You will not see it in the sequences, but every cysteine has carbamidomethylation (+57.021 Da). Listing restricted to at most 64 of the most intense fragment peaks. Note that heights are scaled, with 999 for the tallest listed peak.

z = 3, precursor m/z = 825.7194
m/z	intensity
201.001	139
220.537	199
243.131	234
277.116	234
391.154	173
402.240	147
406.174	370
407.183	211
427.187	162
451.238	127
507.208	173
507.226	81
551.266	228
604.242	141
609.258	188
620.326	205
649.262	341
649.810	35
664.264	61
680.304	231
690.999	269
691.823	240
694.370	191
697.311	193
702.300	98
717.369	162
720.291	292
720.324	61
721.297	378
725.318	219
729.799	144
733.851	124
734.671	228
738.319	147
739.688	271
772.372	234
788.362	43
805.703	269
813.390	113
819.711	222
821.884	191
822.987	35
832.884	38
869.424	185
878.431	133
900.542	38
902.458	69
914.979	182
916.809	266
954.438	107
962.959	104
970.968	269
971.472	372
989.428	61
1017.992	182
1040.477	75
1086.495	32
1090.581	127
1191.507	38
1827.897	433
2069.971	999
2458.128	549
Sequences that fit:
1. [-17.0265]-QFFENALNDEHFVPSPEKSEK (high)
Modifications: cyclisation to pyroglutamate on the N-terminus; Theoretical neutral mass: 2474.1390 Da; Precursor mass error: -1.1 ppm; Share of listed intensity explained: 39%; Cleavages seen: 11 of 20; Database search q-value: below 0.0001; From protein: Chaperone protein DnaJ (dnaJ, A0A1M5JP39); Location: 343-363; Observed mass: 2474.136 Da; Order taken from the database: Q1-F2, N8-E10, H11-F12, P14-S15, E17-K21
Annotated peaks:
* 406.174 = b3
* 451.238 = y8++
* 620.326 = y5
* 649.262 = b5
* 702.300 = b6-H2O
* 717.369 = y6
* 720.291 = b6
* 729.799 = b12-NH3++
* 738.319 = b12++
* 739.688 = y19+++
* 813.390 = y14-NH3++
* 819.711 = prec-H2O+++
* 821.884 = y14++
* 869.424 = y15-H2O++
* 878.431 = y15++
* 970.968 = y17++
* 971.472 = y17++ isotope
* 1191.507 = b10
* 2069.971 = y18

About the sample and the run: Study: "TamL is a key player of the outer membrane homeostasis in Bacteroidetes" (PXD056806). The sample was prepared from Flavobacterium johnsoniae. Sample conditions: medium: CYE medium. Digest: trypsin. Recorded on timsTOF Pro.